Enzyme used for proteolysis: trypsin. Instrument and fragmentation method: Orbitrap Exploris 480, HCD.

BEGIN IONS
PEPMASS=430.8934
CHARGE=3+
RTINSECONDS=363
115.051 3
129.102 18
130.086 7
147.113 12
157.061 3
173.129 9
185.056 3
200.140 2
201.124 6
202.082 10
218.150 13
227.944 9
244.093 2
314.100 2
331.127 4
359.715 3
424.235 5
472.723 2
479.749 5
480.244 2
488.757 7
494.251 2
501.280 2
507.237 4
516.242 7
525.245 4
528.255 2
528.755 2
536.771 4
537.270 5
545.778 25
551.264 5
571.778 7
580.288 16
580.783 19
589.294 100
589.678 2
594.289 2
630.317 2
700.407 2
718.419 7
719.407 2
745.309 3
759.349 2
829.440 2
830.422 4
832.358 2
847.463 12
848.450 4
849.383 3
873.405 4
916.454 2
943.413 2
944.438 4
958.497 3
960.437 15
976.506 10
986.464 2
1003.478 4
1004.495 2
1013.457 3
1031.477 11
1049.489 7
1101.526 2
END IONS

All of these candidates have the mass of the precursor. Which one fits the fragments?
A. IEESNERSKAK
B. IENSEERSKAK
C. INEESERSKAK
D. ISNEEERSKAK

D, ISNEEERSKAK. b and y ion matches: 6 for A, 8 for B, 6 for C and 12 for D.

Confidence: near certain
Fragment annotation:
mz,ion
147.113,y1 +K
218.150,y2 +A
718.419,y6
359.715,y6++
847.463,y7 +E
424.235,y7++
976.506,y8 +E
488.757,y8++
545.778,y9++ +N
589.294,y10++ +S
201.124,b2 +IS
537.270,b9++
129.102,y1-H2O
130.086,y1-NH3
200.140,y2-H2O
700.407,y6-H2O
958.497,y8-H2O
479.749,y8-H2O++
480.244,y8-NH3++
536.771,y9-H2O++
580.288,y10-H2O++
580.783,y10-NH3++
528.255,b9-H2O++
528.755,b9-NH3++
173.129,a2
202.082,internal SN
244.093,internal NE
331.127,internal SNE
501.280,internal ERSK